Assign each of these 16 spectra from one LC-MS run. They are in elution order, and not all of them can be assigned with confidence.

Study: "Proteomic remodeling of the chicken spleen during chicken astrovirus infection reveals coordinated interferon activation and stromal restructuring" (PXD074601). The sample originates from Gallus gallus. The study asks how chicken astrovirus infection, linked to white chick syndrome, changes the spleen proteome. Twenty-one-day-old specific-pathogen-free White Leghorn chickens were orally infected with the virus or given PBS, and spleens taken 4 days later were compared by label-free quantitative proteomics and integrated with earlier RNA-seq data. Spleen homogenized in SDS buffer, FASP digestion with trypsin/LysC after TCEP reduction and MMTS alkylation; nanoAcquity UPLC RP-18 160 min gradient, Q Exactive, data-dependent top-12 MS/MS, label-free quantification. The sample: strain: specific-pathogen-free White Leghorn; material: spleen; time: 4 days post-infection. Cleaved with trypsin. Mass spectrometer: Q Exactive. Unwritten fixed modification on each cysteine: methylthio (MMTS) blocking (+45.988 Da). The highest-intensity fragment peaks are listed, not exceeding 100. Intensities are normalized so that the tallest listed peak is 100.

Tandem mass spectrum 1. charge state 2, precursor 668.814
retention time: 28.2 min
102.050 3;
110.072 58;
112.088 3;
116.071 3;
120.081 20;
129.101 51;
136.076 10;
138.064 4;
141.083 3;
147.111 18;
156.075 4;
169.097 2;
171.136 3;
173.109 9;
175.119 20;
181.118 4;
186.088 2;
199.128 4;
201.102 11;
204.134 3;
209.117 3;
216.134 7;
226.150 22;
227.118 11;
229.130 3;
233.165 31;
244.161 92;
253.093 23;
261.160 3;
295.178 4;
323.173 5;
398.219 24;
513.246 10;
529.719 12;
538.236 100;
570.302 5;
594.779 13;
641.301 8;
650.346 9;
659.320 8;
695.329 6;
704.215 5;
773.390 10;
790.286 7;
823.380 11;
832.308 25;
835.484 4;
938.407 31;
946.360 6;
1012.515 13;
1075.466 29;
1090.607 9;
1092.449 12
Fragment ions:
147.111 y(1)
823.380 y(7)
938.407 y(8)
1075.466 y(9)
538.236 y(9)(2+)
594.779 y(10)(2+)
261.160 b(2)
398.219 b(3)
513.246 b(4)
641.301 b(5)
129.101 y(1)-H2O
529.719 y(9)-NH3(2+)
946.360 b(8)-H2O
233.165 a(2)
216.134 int SK
253.093 int HD
110.072 imm H
120.081 imm F
Candidates, best first:
* FIHDQCSSKPK at M+1 (almost certain, 99%)

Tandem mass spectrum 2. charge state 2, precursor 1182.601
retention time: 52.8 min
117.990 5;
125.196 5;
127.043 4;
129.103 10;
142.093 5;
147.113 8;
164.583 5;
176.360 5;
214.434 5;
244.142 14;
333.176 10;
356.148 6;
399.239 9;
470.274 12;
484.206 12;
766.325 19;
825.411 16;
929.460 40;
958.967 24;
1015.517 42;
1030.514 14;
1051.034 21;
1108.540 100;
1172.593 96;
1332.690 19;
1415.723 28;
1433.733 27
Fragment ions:
147.113 y(1)
333.176 y(3)
929.460 y(8)
1030.514 y(9)
399.239 b(3)
470.274 b(4)
825.411 b(7)
1332.690 b(11)
1433.733 b(12)
958.967 b(16)(2+)
1015.517 b(17)(2+)
1051.034 b(18)(2+)
1108.540 b(19)(2+)
129.103 y(1)-H2O
1415.723 b(12)-H2O
1172.593 precursor-H2O(2+)
356.148 int PEE
484.206 int PEEQ
Candidates, best first:
* RLEAPEEHKELTPEEQLADK at M+2 (highly likely, 90%)

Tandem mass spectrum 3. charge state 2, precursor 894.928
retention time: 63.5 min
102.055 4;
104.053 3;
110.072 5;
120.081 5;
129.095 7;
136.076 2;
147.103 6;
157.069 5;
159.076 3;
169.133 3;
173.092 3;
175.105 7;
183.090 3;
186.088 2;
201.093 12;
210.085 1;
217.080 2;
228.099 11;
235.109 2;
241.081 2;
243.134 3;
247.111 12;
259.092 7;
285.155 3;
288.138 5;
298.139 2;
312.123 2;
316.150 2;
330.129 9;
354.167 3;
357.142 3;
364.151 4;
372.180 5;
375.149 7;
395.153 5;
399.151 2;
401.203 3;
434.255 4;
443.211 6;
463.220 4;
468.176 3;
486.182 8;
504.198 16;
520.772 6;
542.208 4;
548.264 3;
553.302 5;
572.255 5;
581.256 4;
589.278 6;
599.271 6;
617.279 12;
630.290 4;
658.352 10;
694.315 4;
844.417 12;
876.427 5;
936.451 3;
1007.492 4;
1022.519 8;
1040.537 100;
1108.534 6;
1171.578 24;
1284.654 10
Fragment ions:
658.352 y(6)
844.417 y(8)
1040.537 y(10)
520.772 y(10)(2+)
1171.578 y(11)
1284.654 y(12)
375.149 b(4)
504.198 b(5)
617.279 b(6)
1022.519 y(10)-H2O
228.099 b(3)-H2O
357.142 b(4)-H2O
486.182 b(5)-H2O
599.271 b(6)-H2O
159.076 int SA
217.080 int ES
241.081 int EE-H2O
243.134 int EL
259.092 int EE
330.129 int AEE
443.211 int AEEL
102.055 imm E
104.053 imm M
110.072 imm H
Candidates, best first:
* SSAEELMPVGESHSSLK at M+1 (highly likely, 90%)

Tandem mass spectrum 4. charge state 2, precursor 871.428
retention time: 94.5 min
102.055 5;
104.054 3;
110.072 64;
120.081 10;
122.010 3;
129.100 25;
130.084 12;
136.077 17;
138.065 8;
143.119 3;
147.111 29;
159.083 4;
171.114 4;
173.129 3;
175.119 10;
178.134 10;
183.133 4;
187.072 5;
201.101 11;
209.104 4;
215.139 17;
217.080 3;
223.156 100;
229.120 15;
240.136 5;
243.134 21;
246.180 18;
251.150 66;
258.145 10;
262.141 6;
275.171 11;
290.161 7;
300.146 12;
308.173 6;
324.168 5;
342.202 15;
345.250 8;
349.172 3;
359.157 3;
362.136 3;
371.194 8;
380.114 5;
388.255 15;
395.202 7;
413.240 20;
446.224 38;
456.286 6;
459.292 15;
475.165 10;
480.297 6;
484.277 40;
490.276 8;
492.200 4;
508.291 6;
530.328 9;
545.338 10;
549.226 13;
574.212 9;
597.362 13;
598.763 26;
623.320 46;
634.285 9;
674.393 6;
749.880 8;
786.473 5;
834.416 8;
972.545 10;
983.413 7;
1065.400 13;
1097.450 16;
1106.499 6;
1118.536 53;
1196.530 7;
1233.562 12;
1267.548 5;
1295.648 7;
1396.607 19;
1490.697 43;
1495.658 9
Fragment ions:
147.111 y(1)
246.180 y(2)
345.250 y(3)
545.338 y(5)
1118.536 y(10)
1233.562 y(11)
1490.697 y(14)
251.150 b(2)
308.173 b(3)
395.202 b(4)
508.291 b(5)
623.320 b(6)
834.416 b(8)
983.413 b(9)
492.200 b(9)(2+)
1097.450 b(10)
549.226 b(10)(2+)
1196.530 b(11)
598.763 b(11)(2+)
1267.548 b(12)
634.285 b(12)(2+)
1396.607 b(13)
1495.658 b(14)
130.084 y(1)-NH3
456.286 y(4)-H2O
290.161 b(3)-H2O
490.276 b(5)-H2O
223.156 a(2)
480.297 a(5)
143.119 int IG-CO
171.114 int IG
229.120 int ID
240.136 int IGS-H2O
258.145 int IGS
574.212 int PNCNV
102.055 imm E
110.072 imm H
Candidates, best first:
* HIGSIDPNCNVAEVVK at M+1 (almost certain, 99%)

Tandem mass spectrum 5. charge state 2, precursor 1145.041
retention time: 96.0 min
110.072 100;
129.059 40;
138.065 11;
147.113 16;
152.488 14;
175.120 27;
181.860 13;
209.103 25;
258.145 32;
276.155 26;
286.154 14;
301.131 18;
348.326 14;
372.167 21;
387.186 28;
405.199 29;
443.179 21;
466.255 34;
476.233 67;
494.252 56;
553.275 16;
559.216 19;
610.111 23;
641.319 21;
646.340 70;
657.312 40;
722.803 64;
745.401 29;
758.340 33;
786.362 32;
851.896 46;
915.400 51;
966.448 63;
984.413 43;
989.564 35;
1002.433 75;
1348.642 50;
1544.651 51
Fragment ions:
147.113 y(1)
276.155 y(2)
405.199 y(3)
476.233 y(4)
646.340 y(6)
745.401 y(7)
966.448 y(17)(2+)
286.154 b(2)
494.252 b(4)
657.312 b(5)
786.362 b(6)
915.400 b(7)
1002.433 b(8)
722.803 b(12)(2+)
258.145 y(2)-H2O
387.186 y(3)-H2O
984.413 b(8)-H2O
466.255 a(4)
209.103 int AH
301.131 int HY
372.167 int AHY
443.179 int EESP
559.216 int HYEE
110.072 imm H
Candidates, best first:
* VWAHYEESPSEEVVAVAEEK at M+1 (almost certain, 99%)

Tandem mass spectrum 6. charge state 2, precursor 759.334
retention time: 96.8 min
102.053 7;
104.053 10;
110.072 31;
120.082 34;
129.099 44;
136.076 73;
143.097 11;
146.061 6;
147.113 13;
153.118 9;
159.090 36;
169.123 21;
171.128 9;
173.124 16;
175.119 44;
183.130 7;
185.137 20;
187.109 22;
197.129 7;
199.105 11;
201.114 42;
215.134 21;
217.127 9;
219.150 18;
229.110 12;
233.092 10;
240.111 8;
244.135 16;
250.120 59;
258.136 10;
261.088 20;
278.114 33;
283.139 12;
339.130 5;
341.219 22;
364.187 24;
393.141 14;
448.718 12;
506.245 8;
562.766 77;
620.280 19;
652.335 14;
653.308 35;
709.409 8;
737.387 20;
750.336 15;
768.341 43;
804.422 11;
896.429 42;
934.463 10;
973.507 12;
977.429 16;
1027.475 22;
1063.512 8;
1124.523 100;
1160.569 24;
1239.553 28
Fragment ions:
175.119 y(1)
506.245 y(4)
653.308 y(5)
768.341 y(6)
896.429 y(7)
448.718 y(7)(2+)
1027.475 y(8)
1124.523 y(9)
562.766 y(9)(2+)
1239.553 y(10)
620.280 y(10)(2+)
278.114 b(2)
393.141 b(3)
261.088 b(2)-NH3
250.120 a(2)
104.053 imm M
120.082 imm F
136.076 imm Y
Candidates, best first:
* NYDPMKDFEAMR at M+1 (almost certain, 99%)

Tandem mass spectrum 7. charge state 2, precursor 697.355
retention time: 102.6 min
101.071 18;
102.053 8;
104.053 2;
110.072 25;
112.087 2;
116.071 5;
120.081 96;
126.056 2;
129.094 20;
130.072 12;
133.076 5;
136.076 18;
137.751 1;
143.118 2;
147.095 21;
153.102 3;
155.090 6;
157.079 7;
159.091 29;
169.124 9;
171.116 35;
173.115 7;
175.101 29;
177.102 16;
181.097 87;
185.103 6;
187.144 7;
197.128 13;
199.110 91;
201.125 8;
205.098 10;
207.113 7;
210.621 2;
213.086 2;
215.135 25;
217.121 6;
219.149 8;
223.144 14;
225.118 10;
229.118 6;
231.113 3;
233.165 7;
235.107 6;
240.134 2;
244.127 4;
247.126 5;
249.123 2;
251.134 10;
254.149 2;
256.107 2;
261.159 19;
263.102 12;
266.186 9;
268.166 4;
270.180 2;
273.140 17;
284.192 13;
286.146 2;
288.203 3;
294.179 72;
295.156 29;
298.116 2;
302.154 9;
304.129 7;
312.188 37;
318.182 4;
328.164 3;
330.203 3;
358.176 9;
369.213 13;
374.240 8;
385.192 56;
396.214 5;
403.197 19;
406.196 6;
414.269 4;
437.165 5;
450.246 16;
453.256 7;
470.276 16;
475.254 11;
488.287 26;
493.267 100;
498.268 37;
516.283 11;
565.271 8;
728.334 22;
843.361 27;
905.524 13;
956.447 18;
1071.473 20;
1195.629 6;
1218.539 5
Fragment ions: nothing assigned
Candidates, best first: unassigned

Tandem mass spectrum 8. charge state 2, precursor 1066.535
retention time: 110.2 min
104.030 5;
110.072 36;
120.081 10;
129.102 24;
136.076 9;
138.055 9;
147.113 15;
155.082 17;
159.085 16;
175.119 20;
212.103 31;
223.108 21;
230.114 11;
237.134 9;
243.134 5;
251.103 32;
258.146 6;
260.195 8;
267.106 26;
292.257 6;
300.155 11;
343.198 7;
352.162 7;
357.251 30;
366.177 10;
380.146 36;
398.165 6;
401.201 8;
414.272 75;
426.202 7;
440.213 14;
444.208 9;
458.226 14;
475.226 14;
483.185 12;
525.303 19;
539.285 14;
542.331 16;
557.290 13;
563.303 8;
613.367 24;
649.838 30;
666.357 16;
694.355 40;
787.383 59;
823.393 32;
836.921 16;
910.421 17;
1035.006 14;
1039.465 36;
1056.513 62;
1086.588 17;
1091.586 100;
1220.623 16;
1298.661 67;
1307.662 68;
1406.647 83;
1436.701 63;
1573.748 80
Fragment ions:
147.113 y(1)
260.195 y(2)
357.251 y(3)
414.272 y(4)
542.331 y(5)
613.367 y(6)
1091.586 y(10)
1220.623 y(11)
1307.662 y(12)
1436.701 y(13)
1573.748 y(14)
787.383 y(14)(2+)
836.921 y(15)(2+)
230.114 b(3)
343.198 b(4)
458.226 b(5)
557.290 b(6)
694.355 b(7)
823.393 b(8)
910.421 b(9)
1039.465 b(10)
129.102 y(1)-H2O
525.303 y(5)-NH3
212.103 b(3)-H2O
440.213 b(5)-H2O
539.285 b(6)-H2O
666.357 a(7)
1056.513 precursor-H2O(2+)
155.082 int GP
237.134 int VH
267.106 int HE
300.155 int ALD
352.162 int DVH
366.177 int VHE
401.201 int TALD
483.185 int HESE
110.072 imm H
120.081 imm F
Candidates, best first:
* GTALDVHESEPFSFAQGPLK at M+2 (almost certain, 99%)

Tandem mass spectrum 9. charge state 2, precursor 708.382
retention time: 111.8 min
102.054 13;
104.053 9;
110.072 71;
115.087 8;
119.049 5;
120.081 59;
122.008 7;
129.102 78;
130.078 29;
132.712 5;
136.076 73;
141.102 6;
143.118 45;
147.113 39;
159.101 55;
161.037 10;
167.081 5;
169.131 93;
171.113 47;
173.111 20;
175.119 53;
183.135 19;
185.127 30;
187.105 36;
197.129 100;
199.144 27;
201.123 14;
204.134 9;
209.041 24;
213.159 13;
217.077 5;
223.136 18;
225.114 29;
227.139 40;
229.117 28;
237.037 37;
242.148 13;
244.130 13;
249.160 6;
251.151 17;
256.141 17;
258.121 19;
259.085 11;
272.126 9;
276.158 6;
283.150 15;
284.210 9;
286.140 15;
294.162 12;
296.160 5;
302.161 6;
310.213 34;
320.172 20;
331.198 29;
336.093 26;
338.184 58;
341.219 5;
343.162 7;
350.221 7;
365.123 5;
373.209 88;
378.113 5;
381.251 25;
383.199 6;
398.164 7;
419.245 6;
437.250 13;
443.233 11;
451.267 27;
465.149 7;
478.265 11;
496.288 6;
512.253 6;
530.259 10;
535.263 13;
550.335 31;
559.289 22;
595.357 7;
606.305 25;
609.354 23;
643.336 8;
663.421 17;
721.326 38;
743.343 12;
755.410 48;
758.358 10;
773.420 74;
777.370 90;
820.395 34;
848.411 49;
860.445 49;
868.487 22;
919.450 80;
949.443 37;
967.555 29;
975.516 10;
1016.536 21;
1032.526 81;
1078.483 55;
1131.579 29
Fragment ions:
147.113 y(1)
331.198 y(3)
478.265 y(4)
773.420 y(7)
860.445 y(8)
1016.536 y(10)
1131.579 y(11)
171.113 b(2)
129.102 y(1)-H2O
755.410 y(7)-H2O
143.118 a(2)
120.081 imm F
Candidates, best first:
* GILDGVSPPTFPSK at M+1 (almost certain, 99%)

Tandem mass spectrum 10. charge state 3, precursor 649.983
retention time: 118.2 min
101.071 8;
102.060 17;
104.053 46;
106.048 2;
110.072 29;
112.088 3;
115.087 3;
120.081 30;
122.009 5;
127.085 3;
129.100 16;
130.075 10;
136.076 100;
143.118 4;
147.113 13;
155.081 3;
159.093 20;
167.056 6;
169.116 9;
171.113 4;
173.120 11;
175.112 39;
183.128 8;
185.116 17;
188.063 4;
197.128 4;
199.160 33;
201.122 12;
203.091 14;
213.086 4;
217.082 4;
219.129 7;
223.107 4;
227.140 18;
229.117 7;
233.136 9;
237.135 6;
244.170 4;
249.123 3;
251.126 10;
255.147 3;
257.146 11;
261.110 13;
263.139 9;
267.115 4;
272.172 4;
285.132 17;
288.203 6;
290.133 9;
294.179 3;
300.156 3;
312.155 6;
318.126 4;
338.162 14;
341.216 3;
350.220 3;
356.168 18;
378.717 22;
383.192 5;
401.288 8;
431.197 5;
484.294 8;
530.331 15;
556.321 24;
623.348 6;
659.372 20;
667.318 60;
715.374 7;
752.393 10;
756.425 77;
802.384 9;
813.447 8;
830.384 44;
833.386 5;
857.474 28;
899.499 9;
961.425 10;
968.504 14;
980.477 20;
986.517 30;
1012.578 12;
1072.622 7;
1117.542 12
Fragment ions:
288.203 y(2)
401.288 y(3)
530.331 y(4)
659.372 y(5)
756.425 y(6)
378.717 y(6)(2+)
857.474 y(7)
986.517 y(8)
285.132 b(2)
356.168 b(3)
667.318 b(6)
830.384 b(7)
961.425 b(8)
968.504 y(8)-H2O
338.162 b(3)-H2O
802.384 a(7)
197.128 int PV
312.155 int PVD
383.192 int APVD
104.053 imm M
110.072 imm H
112.088 imm R-NH3
120.081 imm F
136.076 imm Y
Candidates, best first:
* HFAPVDYMETPEEIIR at M+1 (almost certain, 99%)

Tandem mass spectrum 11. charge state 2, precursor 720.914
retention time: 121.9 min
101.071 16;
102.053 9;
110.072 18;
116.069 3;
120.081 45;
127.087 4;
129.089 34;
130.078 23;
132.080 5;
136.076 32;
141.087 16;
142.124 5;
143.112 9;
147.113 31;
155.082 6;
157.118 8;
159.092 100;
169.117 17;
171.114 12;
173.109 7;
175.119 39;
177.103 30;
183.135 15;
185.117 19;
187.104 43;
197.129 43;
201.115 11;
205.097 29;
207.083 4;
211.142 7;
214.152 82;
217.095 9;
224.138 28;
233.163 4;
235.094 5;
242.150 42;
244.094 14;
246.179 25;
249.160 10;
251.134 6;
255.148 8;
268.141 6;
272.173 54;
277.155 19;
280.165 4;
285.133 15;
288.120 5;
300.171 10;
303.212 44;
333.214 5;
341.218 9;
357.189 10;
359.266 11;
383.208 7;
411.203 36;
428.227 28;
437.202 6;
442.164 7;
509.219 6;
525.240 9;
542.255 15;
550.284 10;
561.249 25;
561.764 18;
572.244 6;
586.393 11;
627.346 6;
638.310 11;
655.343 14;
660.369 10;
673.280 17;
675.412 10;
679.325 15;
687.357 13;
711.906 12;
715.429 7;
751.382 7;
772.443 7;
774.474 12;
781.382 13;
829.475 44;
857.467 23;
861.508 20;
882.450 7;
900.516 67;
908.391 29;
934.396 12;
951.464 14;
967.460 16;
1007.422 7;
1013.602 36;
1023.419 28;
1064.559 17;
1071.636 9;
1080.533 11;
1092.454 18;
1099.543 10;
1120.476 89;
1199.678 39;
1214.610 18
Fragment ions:
147.113 y(1)
246.179 y(2)
359.266 y(3)
586.393 y(5)
715.429 y(6)
829.475 y(7)
900.516 y(8)
1013.602 y(9)
1199.678 y(10)
242.150 b(2)
428.227 b(3)
224.138 b(2)-H2O
411.203 b(3)-NH3
951.464 b(8)-H2O
1064.559 b(9)-H2O
101.071 a(1)
214.152 a(2)
711.906 precursor-H2O(2+)
341.218 int NLI
159.092 imm W
Candidates, best first:
* QLWLANENLIVK (almost certain, 99%)

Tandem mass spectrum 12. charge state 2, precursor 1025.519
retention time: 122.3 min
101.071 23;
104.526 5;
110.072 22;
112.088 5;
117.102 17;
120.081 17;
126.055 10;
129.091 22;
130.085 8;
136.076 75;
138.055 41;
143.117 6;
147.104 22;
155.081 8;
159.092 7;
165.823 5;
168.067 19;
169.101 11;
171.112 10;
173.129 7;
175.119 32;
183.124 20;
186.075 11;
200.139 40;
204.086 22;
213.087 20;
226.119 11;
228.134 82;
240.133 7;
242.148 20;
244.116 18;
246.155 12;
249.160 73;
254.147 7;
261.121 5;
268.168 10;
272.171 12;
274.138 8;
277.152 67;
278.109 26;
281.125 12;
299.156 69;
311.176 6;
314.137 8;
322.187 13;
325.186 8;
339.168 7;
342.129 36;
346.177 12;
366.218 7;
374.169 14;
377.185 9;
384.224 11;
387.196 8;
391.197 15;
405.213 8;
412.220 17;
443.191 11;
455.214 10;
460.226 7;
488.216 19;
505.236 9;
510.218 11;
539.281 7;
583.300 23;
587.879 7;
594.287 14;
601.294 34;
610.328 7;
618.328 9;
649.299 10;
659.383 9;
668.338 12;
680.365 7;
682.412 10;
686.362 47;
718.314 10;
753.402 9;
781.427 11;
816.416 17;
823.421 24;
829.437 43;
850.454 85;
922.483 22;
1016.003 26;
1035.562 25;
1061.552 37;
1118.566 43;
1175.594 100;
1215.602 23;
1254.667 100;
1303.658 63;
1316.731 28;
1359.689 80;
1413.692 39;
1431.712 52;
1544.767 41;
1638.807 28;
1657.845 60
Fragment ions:
175.119 y(1)
322.187 y(2)
583.300 y(4)
753.402 y(6)
850.454 y(7)
1061.552 y(9)
1118.566 y(10)
1175.594 y(11)
1303.658 y(12)
1431.712 y(13)
228.134 b(2)
391.197 b(3)
505.236 b(4)
618.328 b(5)
374.169 b(3)-NH3
488.216 b(4)-NH3
601.294 b(5)-NH3
101.071 a(1)
200.139 a(2)
1016.003 precursor-H2O(2+)
377.185 int VYN
112.088 imm R-NH3
120.081 imm F
136.076 imm Y
Candidates, best first:
* QVYNLQQGGPNPGLNFFR at M+1 (almost certain, 99%)

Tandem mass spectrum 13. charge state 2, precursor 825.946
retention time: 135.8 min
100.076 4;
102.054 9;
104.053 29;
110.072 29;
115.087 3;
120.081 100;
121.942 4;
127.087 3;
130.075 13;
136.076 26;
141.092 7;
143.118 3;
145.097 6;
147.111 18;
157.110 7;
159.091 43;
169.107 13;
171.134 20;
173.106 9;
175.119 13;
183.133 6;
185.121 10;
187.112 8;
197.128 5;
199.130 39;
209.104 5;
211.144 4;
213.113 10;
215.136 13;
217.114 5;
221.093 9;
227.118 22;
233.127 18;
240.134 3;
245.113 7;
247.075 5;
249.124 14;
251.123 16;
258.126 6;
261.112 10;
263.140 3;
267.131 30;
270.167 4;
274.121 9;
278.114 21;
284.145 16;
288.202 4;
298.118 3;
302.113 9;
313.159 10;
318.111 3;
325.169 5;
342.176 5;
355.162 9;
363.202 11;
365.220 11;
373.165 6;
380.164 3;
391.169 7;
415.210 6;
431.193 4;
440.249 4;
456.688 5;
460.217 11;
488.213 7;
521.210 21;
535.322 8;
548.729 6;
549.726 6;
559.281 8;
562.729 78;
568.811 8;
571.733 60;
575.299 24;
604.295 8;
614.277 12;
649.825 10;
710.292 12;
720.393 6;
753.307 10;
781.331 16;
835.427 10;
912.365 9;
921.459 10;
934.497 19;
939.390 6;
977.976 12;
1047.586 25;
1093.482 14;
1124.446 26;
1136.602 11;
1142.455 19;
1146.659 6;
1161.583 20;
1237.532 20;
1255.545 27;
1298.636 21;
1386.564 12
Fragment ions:
147.111 y(1)
365.220 y(3)
535.322 y(5)
720.393 y(7)
835.427 y(8)
934.497 y(9)
1047.586 y(10)
1146.659 y(11)
221.093 b(2)
278.114 b(3)
488.213 b(5)-NH3
120.081 imm F
136.076 imm Y
Candidates, best first:
* YGGLNVLVN[+0.9840]NAGIAFK (highly likely, 85%)
* YGGLNVLVNN[+0.9840]AGIAFK (less likely, 10%)
The fragments leave the site open.

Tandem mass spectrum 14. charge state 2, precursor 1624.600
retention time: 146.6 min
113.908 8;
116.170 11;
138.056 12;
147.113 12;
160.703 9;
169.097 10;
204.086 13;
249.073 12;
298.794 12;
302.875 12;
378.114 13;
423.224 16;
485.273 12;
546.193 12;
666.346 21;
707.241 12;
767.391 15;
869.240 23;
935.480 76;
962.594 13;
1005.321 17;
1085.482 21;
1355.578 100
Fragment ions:
147.113 y(1)
423.224 y(3)
666.346 y(6)
767.391 y(7)
935.480 y(9)
1355.578 y(13)
249.073 b(2)
378.114 b(3)
707.241 b(6)
1005.321 b(9)-NH3
169.097 int PA
Candidates, best first:
* VCEVDDNNSPMCVCQDPSSCPATSGVFEK at M+3 (more likely than not, 75%)
* VCEVDDN[+0.9840]NSPMCVCQDPSSCPATSGVFEK at M+2 (less likely, 5%)
* VCEVDDNN[+0.9840]SPMCVCQDPSSCPATSGVFEK at M+2 (less likely, 5%)
Deamidation and a 13C precursor both add about 1 Da.

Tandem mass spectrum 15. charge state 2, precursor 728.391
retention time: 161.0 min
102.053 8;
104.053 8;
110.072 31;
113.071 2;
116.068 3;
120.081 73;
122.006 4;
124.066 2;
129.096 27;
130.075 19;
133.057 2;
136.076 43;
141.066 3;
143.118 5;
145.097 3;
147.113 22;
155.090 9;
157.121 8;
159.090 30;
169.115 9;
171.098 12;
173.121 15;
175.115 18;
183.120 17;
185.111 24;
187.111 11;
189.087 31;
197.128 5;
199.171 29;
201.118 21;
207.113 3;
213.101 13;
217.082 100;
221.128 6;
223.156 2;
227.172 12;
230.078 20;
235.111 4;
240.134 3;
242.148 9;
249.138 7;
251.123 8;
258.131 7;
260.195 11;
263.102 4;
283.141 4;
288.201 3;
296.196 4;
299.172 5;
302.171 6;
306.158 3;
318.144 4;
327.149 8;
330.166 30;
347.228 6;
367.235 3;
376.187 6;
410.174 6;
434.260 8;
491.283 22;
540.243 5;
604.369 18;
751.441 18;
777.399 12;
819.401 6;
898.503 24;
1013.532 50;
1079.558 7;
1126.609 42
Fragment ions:
147.113 y(1)
260.195 y(2)
347.228 y(3)
434.260 y(4)
491.283 y(5)
604.369 y(6)
751.441 y(7)
898.503 y(8)
1013.532 y(9)
1126.609 y(10)
217.082 b(2)
330.166 b(3)
189.087 a(2)
302.171 a(3)
263.102 int DF
376.187 int IDF
410.174 int DFF
120.081 imm F
Candidates, best first:
* SEIIDFFLGSSLK (almost certain, 99%)

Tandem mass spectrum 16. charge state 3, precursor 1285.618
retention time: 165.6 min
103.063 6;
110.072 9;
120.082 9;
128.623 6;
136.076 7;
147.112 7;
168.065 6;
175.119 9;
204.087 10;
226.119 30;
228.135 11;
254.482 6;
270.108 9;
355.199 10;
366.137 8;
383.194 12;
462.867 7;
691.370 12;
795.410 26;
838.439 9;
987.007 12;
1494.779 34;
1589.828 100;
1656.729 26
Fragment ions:
175.119 y(1)
691.370 y(6)
838.439 y(7)
1589.828 y(14)
795.410 y(14)(2+)
1656.729 b(15)
226.119 b(4)-H2O(2+)
270.108 int PDG
383.194 int PDGI
120.082 imm F
Candidates, best first:
* ENKPVGQCPVCQAPIPQPDGIPNVDNVLFSSLQTR at M+2 (less likely, 20%)
* ENKPVGQCPVCQAPIPQ[+0.9840]PDGIPNVDNVLFSSLQTR at M+1 (less likely, 20%)
* EN[+0.9840]KPVGQCPVCQAPIPQPDGIPNVDNVLFSSLQTR at M+1 (less likely, 10%)
* other (about even, 50%)
Deamidation and a 13C precursor both add about 1 Da.